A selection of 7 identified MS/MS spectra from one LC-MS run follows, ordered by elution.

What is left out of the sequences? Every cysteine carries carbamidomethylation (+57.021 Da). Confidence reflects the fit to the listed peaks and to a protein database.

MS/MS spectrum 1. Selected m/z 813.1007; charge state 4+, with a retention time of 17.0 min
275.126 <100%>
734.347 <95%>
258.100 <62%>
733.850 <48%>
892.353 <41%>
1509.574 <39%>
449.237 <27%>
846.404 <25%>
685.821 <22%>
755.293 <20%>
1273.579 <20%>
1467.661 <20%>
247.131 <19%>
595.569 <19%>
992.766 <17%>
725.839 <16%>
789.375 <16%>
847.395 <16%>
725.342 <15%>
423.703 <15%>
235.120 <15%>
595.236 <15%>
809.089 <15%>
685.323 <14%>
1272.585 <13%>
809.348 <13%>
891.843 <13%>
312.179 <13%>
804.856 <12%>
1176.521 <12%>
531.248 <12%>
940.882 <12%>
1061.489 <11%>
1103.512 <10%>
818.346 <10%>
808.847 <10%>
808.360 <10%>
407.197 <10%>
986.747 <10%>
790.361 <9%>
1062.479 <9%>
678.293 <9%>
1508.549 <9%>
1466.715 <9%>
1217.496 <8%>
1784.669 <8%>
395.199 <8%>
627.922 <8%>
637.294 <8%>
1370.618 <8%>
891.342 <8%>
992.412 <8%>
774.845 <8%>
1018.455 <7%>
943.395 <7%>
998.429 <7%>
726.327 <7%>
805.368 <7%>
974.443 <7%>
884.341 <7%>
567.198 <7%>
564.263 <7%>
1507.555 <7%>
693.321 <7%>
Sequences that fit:
* HHPHGHDFHDHGPCDPPPNSQGPQDHHR - good
Fragment matches:
235.120,int(HP)
247.131,a2
275.126,b2
312.179,y2
395.199,y6²⁺
407.197,int(DPPP)
423.703,y7²⁺
449.237,y3
531.248,y9²⁺
564.263,y4
595.236,b15³⁺
595.569,b15³⁺+i
678.293,y18³⁺
685.323,y12²⁺
685.821,y12²⁺+i
725.342,y13-NH3²⁺
725.839,y13-NH3²⁺+i
733.850,y13²⁺
789.375,y6
808.847,prec-NH3⁴⁺
818.346,b7
846.404,y7
892.353,b15²⁺
940.882,b16²⁺
974.443,y8
992.412,y26³⁺
1061.489,y9
1217.496,b10
1272.585,y11
1273.579,y11+i
1466.715,y13

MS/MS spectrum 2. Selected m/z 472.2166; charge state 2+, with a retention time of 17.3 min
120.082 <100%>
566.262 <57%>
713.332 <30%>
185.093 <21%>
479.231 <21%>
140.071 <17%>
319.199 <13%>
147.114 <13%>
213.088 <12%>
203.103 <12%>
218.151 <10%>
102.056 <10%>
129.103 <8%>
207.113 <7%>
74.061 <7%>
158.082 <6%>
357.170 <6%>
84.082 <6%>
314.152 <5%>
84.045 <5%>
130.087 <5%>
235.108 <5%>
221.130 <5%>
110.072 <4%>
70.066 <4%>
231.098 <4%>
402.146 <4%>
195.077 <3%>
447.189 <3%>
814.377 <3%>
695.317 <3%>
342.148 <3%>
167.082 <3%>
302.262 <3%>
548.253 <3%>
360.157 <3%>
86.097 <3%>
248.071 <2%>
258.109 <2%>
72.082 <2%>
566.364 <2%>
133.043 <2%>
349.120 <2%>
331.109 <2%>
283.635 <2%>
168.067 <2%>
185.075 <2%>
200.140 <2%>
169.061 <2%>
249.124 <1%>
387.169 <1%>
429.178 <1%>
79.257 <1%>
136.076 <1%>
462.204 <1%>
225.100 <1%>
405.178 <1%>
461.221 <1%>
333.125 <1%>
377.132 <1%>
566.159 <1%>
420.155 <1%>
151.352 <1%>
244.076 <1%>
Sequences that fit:
* ETFSCTAK - firm
Fragment matches:
74.061,imm T
84.045,imm E-H2O
84.082,imm K-NH3
102.056,a1
120.082,imm F
129.103,y1-H2O
130.087,y1-NH3
133.043,imm C(cam)
147.114,y1
200.140,y2-H2O
203.103,a2
207.113,int(FS-CO)
213.088,b2-H2O
218.151,y2
221.130,int(TF-CO)
231.098,b2
235.108,int(FS)
248.071,int(SC)
249.124,int(TF)
283.635,y5²⁺
319.199,y3
331.109,int(SCT-H2O)
333.125,int(CTA)
349.120,int(SCT)
357.170,y6²⁺
360.157,b3-H2O
420.155,int(SCTA)
447.189,b4-H2O
461.221,y4-H2O
462.204,y4-NH3
479.231,y4
548.253,y5-H2O
566.262,y5
695.317,y6-H2O
713.332,y6
814.377,y7

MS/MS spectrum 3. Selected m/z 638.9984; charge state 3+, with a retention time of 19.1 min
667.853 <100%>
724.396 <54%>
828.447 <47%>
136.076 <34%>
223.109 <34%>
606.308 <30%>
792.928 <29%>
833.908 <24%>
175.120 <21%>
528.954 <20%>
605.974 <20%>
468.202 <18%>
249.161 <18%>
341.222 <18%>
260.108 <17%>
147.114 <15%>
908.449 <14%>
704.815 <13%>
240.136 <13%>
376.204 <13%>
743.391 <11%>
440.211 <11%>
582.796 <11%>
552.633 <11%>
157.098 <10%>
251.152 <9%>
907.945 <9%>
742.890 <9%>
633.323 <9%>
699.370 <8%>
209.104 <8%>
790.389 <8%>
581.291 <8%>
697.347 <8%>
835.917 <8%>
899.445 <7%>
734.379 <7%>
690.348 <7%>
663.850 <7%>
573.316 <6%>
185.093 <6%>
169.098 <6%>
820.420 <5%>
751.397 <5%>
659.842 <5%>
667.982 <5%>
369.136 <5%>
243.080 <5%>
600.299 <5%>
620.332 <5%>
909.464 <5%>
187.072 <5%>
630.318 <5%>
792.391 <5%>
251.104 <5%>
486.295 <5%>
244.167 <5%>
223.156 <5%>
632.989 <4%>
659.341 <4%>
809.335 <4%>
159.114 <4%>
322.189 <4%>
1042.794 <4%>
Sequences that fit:
* VCAHLGLGVQEPHRGER - firm
Fragment matches:
157.098,int(GV)
175.120,y1
187.072,int(GE)
209.104,int(AH)
223.156,int(HL-CO)
251.152,int(HL)
260.108,b2
322.189,int(AHL)
341.222,int(LGLG)
369.136,int(CAH)
376.204,b7²⁺
440.211,a4
468.202,b4
528.954,y14³⁺
552.633,y15³⁺
581.291,b5
582.796,b11²⁺
605.974,y16³⁺
606.308,y16³⁺+i
632.989,prec-H2O³⁺
633.323,prec-NH3³⁺
659.341,y12-NH3²⁺
659.842,y12-NH3²⁺+i
667.853,y12²⁺
724.396,y13²⁺
734.379,y6-NH3
751.397,b7
792.928,y14²⁺
828.447,y15²⁺
899.445,y16-H2O²⁺
908.449,y16²⁺

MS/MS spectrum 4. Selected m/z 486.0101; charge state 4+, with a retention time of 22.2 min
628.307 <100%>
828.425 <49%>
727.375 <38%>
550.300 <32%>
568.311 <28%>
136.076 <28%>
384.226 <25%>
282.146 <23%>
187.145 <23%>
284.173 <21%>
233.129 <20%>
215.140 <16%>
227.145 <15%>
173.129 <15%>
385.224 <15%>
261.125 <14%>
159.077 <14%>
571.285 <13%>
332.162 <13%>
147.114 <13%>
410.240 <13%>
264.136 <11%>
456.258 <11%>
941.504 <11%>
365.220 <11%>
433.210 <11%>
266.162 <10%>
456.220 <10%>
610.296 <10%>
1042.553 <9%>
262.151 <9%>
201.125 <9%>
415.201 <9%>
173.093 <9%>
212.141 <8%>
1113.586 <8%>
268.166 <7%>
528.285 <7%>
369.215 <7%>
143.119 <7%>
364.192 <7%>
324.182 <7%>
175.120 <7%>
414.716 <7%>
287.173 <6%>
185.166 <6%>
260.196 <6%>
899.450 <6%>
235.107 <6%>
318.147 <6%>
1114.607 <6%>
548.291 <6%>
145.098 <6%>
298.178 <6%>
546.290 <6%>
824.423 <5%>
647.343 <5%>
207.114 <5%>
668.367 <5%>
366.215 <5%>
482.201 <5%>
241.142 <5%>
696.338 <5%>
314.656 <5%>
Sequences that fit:
* GTKPPSPYATLTVGDATHK - firm
Fragment matches:
136.076,imm Y
145.098,int(AT-CO)
147.114,y1
159.077,b2
173.093,int(AT)
173.129,int(TV-CO)
187.145,int(TL-CO)
201.125,int(TV)
207.114,int(YA-CO)
215.140,int(TL)
233.129,int(PY-CO)
235.107,int(YA)
241.142,b5²⁺
261.125,int(PY)
264.136,int(PPS-H2O)
266.162,y2-H2O
282.146,int(PPS)
284.173,y2
287.173,b3
314.656,y6²⁺
324.182,b7-H2O²⁺
332.162,int(PYA)
364.192,y7²⁺
366.215,b4-H2O
384.226,b4
385.224,y3
410.240,int(KPPS)
414.716,b8²⁺
433.210,int(PYAT)
456.258,y4
546.290,int(PYATL)
548.291,b11-H2O²⁺
550.300,b6-H2O
568.311,b6
571.285,y5
610.296,y6-H2O
628.307,y6
647.343,b7-H2O
727.375,y7
828.425,b8
941.504,y9
1042.553,y10
1113.586,b11

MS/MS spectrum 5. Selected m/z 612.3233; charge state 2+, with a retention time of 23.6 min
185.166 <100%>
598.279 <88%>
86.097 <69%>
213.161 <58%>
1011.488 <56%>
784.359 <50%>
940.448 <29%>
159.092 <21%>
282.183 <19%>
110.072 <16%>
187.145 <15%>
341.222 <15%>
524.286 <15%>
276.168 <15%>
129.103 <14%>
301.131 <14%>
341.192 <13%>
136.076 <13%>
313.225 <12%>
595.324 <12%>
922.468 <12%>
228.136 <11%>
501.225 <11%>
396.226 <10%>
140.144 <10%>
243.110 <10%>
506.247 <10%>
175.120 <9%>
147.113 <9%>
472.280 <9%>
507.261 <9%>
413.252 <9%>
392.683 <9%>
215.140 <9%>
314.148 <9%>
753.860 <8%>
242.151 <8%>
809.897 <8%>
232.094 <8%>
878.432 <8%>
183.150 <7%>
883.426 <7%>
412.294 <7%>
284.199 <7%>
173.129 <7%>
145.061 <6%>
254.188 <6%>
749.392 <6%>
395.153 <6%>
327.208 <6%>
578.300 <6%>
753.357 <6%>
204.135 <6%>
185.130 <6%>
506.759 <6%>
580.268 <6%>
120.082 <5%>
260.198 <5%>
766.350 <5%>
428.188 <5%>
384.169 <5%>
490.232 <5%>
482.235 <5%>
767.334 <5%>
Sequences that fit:
* VLAGVWPCHGK - firm
Fragment matches:
86.097,imm L/I
110.072,imm H
129.103,y1-H2O
147.113,y1
159.092,imm W
185.130,int(LA)
185.166,a2
204.135,y2
213.161,b2
228.136,int(AGV)
242.151,int(LAG)
284.199,b3
313.225,a4
341.192,y3
341.222,b4
384.169,y6-NH3²⁺
392.683,y6²⁺
395.153,int(PCH)
501.225,y4
506.247,y9²⁺
598.279,y5
767.334,y6-NH3
784.359,y6
883.426,y7
940.448,y8
1011.488,y9

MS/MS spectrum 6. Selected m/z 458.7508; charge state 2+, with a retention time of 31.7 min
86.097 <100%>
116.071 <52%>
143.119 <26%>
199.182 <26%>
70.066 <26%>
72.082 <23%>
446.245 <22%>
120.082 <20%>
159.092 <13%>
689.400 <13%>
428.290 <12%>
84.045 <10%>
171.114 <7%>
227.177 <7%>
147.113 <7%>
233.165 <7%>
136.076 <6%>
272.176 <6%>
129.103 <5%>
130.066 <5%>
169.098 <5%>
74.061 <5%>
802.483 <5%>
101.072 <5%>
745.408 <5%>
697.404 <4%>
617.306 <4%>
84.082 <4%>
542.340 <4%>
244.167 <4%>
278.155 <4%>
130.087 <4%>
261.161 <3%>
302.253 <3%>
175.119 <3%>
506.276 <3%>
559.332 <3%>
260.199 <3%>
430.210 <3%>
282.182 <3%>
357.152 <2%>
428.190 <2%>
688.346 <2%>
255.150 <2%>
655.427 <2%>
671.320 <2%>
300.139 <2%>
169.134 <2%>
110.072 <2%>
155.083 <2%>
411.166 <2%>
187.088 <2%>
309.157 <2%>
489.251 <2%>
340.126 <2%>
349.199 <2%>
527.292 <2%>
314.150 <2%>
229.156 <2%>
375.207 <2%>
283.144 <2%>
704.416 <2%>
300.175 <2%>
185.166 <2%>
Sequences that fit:
* FINNQALP - firm
Fragment matches:
70.066,imm P
84.045,imm Q-NH3
86.097,imm L/I
101.072,imm Q
116.071,y1
120.082,imm F
229.156,y2
233.165,a2
261.161,b2
282.182,y3-H2O
314.150,int(NQA)
357.152,int(NNQ)
375.207,b3
428.190,int(NNQA)
489.251,b4
617.306,b5
671.320,b6-NH3
688.346,b6

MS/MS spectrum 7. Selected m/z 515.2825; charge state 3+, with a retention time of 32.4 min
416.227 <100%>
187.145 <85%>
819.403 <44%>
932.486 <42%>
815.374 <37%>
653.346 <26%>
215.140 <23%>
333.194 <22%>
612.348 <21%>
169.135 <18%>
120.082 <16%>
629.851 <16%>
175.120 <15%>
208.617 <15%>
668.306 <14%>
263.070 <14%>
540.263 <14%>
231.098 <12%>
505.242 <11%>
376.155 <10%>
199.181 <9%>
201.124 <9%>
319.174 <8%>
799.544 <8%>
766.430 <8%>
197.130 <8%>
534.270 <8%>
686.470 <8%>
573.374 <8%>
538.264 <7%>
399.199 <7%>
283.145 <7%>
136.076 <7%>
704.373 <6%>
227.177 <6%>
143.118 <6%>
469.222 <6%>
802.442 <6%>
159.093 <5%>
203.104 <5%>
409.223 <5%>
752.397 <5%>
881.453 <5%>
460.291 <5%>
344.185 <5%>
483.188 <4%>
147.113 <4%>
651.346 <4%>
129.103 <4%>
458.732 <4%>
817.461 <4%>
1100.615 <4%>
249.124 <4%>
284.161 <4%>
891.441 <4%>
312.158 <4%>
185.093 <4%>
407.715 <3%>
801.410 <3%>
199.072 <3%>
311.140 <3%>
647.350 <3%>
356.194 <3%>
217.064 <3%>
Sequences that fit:
* DGIYRVDLPVPSGR - firm
Fragment matches:
136.076,imm Y
175.120,y1
208.617,y4²⁺
284.161,int(VPS)
319.174,y3
399.199,y4-NH3
416.227,y4
534.270,int(YRVD)
612.348,y6
629.851,y11²⁺
704.373,b6
819.403,b7
932.486,b8
Probable co-eluting peptide: TEIIILATR/2 at m/z 515.32, with b2 231.098, b3 344.185, y4 460.291, y5 573.374, y7 799.544

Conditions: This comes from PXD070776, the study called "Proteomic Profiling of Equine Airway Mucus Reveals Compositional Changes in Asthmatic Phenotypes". Sample species: Equus caballus. The study asks how the protein composition of airway mucus changes in equine asthma. Mucus was isolated from bronchoalveolar lavage fluid of healthy horses and of horses with mild to moderate or severe asthma, mostly in technical triplicate, and quantified by label-free proteomics. Sample details: material: airway mucus from bronchoalveolar lavage fluid; extract: Alcian Blue precipitated mucus pellet, FASP tryptic digest. The proteins had been digested by trypsin. Acquired on Q Exactive HF with HCD.